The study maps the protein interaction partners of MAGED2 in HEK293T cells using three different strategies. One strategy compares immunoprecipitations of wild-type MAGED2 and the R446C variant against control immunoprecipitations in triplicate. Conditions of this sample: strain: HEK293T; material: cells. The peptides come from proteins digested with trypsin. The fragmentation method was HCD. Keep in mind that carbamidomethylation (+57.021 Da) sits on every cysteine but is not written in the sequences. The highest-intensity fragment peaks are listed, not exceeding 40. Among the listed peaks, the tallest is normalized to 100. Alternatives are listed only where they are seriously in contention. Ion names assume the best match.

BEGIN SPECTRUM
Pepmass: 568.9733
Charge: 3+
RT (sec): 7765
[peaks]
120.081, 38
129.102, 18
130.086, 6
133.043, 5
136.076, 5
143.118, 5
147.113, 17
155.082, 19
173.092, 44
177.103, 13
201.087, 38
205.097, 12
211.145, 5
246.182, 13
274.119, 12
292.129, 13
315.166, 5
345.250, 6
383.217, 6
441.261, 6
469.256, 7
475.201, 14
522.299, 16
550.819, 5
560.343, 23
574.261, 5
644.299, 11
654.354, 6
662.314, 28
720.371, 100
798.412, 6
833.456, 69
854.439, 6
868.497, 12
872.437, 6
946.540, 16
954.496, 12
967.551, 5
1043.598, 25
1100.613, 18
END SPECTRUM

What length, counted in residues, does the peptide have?
The peptide is 16 residues long.

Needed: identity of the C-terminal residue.
K, lysine.

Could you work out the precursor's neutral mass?
It is 1703.898 Da, since (m/z − 1.00728) × 3 gives that value.

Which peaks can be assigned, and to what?
Imm-F: 120.081
y1-H2O: 129.102
y1-NH3: 130.086
Imm-C(cam): 133.043
y1: 147.113
int(GP): 155.082
a2: 173.092
int(FG-CO): 177.103
b2: 201.087
int(FG): 205.097
int(PL): 211.145
y2: 246.182
int(FGS-H2O): 274.119
int(FGS): 292.129
int(SQV): 315.166
y3: 345.250
int(CSQV): 475.201
y9(2+): 522.299
y5: 560.343
b7-H2O: 644.299
b7: 662.314
y6: 720.371
y7: 833.456
b9-H2O: 854.439
y8: 946.540
y9: 1043.598
y10: 1100.613

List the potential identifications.
- AEFGSLGPLLCSQVVK (confidence 99%)

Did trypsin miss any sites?
Count: 0.

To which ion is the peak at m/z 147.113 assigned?
You are looking at y1 at m/z 147.113, which corresponds to the last residue (K), charge 1+.

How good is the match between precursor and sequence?
The theoretical m/z is 568.9712, which gives an error of +3.8 ppm.